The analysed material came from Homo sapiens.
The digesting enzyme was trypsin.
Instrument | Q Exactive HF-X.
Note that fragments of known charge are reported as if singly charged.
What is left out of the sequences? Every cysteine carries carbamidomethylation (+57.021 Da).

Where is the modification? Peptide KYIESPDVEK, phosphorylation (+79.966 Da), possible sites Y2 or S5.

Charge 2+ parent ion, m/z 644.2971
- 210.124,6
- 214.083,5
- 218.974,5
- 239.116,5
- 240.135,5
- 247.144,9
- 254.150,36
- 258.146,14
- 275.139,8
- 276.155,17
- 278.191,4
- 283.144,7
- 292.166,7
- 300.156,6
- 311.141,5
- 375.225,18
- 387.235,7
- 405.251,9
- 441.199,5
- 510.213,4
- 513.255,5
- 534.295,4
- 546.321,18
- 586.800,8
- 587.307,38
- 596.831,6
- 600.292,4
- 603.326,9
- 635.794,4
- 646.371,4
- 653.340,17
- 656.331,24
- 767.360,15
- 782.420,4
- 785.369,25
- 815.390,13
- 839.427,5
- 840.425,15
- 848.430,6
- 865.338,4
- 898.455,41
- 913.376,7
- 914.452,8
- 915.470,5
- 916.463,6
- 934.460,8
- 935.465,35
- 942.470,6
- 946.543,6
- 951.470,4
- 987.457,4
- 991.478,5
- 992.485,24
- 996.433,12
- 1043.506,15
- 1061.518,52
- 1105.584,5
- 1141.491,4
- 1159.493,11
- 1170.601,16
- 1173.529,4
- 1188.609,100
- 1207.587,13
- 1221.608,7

The observation of b2 at 292.166, b3 at 405.251 and y8 at 996.433 is consistent with S5 and inconsistent with Y2. The location is S5: KYIES[Phospho]PDVEK.

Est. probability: 0.99
Peak assignments:
| m/z | ion |
|---|---|
| 258.146 | y2-H2O |
| 275.139 | b2-NH3 |
| 276.155 | y2 |
| 292.166 | b2 |
| 375.225 | y3 |
| 405.251 | b3 |
| 441.199 | internal-PDVE |
| 534.295 | b4 |
| 587.307 | y5 |
| 635.794 | p-NH3++ |
| 656.331 | y6-H3PO4 |
| 785.369 | y7-H3PO4 |
| 815.390 | b7-H3PO4 |
| 865.338 | y7-H2O |
| 898.455 | y8-H3PO4 |
| 913.376 | b7 |
| 996.433 | y8 |
| 1043.506 | b9-H3PO4 |
| 1061.518 | y9-H3PO4 |
| 1141.491 | b9 |
| 1159.493 | y9 |